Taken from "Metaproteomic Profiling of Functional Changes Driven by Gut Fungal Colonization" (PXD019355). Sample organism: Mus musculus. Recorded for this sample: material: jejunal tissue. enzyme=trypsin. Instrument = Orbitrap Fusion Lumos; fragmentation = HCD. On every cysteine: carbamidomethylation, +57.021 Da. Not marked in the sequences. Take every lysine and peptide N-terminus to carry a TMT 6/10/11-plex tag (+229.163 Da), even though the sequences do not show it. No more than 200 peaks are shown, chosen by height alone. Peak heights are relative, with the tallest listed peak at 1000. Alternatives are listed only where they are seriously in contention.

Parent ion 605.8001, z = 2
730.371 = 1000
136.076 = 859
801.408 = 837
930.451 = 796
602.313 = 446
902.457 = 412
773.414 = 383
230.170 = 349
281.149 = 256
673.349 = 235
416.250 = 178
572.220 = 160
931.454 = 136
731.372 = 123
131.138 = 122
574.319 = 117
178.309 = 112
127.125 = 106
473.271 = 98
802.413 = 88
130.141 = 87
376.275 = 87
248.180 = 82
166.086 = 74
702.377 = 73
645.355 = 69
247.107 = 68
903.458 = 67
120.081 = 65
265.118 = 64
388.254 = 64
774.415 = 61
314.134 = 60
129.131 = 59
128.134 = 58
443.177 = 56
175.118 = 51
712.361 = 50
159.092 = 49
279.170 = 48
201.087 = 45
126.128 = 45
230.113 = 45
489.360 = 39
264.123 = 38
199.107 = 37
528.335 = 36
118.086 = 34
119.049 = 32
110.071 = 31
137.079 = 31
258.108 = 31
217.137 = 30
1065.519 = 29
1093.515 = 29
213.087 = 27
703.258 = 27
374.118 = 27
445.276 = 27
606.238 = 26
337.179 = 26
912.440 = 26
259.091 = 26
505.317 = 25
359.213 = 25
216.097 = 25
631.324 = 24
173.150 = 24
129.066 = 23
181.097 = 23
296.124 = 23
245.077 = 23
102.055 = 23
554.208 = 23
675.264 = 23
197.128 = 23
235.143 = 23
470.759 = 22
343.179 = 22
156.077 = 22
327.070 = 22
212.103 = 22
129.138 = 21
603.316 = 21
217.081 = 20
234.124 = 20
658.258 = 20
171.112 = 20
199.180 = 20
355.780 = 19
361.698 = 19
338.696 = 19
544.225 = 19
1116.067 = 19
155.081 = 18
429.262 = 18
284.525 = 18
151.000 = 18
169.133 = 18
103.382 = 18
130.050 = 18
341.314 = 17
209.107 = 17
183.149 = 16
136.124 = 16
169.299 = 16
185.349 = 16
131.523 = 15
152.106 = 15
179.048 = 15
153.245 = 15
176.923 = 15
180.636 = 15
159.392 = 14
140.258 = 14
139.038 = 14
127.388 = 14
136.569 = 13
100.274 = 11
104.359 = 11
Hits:
* WGEAGAEYV, 99%
Modifications: only the fixed ones | Elemental formula: C53[13C]4H80N11[15N]O17 | Cleavages seen: 8 of 8 | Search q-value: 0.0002 | Cleavage: one end was not made by the enzyme | Order taken from the database: none
Annotation: 730.371 is b5+; 136.076 is Y immonium; 801.408 is b6+; 930.451 is b7+; 602.313 is b3+; 902.457 is a7+; 773.414 is a6+; 230.170 is cleaved tag; 281.149 is y2+; 673.349 is b4+; 416.250 is b1+; 931.454 is b7+ M+1; 731.372 is b5+ M+1; 131.138 is reporter ion; 574.319 is a3+; 127.125 is reporter ion; 473.271 is b2+; 802.413 is b6+ M+1; 130.141 is reporter ion; 702.377 is a5+; 645.355 is a4+; 903.458 is a7+ M+1; 388.254 is a1+; 774.415 is a6+ M+1; 129.131 is reporter ion; 128.134 is reporter ion; 712.361 is b5-H2O+; 159.092 is W immonium; 201.087 is int. EA; 126.128 is reporter ion; 118.086 is y1+; 137.079 is Y immonium M+1; 258.108 is int. GEA; 1065.519 is a8+; 1093.515 is b8+; 445.276 is a2+; 912.440 is b7-H2O+; 129.066 is int. AG; 102.055 is E immonium; 129.138 is reporter ion; 603.316 is b3+ M+1